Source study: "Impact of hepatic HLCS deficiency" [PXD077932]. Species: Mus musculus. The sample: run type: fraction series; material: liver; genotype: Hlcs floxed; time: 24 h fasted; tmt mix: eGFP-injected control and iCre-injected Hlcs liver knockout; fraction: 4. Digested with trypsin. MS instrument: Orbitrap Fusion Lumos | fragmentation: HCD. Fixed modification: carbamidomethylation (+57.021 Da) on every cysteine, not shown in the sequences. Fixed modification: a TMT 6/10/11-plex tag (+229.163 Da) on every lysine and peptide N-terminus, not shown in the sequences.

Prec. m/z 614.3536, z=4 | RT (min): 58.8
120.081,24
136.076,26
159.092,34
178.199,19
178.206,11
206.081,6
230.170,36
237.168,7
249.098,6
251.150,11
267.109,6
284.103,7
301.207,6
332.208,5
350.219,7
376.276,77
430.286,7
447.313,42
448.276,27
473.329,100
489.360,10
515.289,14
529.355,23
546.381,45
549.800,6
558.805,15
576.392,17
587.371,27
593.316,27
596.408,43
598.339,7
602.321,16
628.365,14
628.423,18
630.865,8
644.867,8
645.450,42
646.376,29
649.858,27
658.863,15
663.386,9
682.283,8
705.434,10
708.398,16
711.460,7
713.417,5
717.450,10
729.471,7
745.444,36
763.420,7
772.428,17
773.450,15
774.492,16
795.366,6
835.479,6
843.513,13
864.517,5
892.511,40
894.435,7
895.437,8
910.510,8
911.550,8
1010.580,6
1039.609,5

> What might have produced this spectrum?
AFPTVFHSSLVQHEVVAK, probability 0.99

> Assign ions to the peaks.
120.081: imm. F
230.170: tag ion
249.098: int HE-H2O
267.109: int HE
301.207: b1
376.276: y1
430.286: y2-NH3
447.313: y2
448.276: b2
515.289: b7 2+
529.355: y3-NH3
546.381: y3
549.800: b8-H2O 2+
558.805: b8 2+
593.316: b9-H2O 2+
602.321: b9 2+
628.365: b4-H2O
628.423: y4-NH3
645.450: y4
646.376: b4
649.858: b10-H2O 2+
658.863: b10 2+
708.398: b11 2+
713.417: y11 2+
717.450: a5
745.444: b5
763.420: b12-H2O 2+
772.428: b12 2+
774.492: y5
864.517: a6
892.511: b6
911.550: y6
1039.609: y7

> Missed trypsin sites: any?
None were missed.

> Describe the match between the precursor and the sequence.
The error is +0.7 ppm relative to the theoretical m/z of 614.3532.

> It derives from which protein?
N-fatty-acyl-amino acid synthase/hydrolase PM20D1 (Pm20d1, Q8C165), residues 86 to 103.